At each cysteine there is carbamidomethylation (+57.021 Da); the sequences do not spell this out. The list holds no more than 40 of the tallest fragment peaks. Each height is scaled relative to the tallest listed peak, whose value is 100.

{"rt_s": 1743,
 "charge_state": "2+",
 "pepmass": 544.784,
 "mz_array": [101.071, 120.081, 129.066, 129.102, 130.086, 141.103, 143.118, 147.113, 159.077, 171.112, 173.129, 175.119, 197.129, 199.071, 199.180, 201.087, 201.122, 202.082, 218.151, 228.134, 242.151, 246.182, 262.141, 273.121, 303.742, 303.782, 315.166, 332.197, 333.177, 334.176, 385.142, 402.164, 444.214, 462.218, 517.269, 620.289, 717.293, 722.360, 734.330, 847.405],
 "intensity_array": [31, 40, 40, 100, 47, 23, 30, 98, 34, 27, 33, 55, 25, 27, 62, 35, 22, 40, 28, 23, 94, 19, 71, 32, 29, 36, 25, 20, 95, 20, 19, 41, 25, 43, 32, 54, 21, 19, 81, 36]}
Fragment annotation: {"147.113": "y_1", "262.141": "y_2", "333.177": "y_3", "462.218": "y_4", "620.289": "y_6", "734.330": "y_7", "847.405": "y_8", "129.066": "b_2", "242.151": "b_3", "129.102": "y_1-H2O", "130.086": "y_1-NH3", "315.166": "y_3-H2O", "444.214": "y_4-H2O", "717.293": "y_7-NH3", "101.071": "a_2", "143.118": "internal-GL-CO", "159.077": "internal-SA", "171.112": "internal-GL", "201.087": "internal-AE", "202.082": "internal-NS", "228.134": "internal-IN", "273.121": "internal-NSA", "402.164": "internal-NSAE"}
Matches:
- AGLINSAEADK | 99%
Modifications: none; Elemental formula: C45H77N13O18; Matched intensity: 69%; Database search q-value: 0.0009; Order taken from the database: A1-G2, S6-A7

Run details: The sample comes from Drosophila melanogaster. The sample: extract: affinity pull-down. Proteins were subjected to digestion with trypsin. The instrument in this experiment was Q Exactive; ions were fragmented by HCD.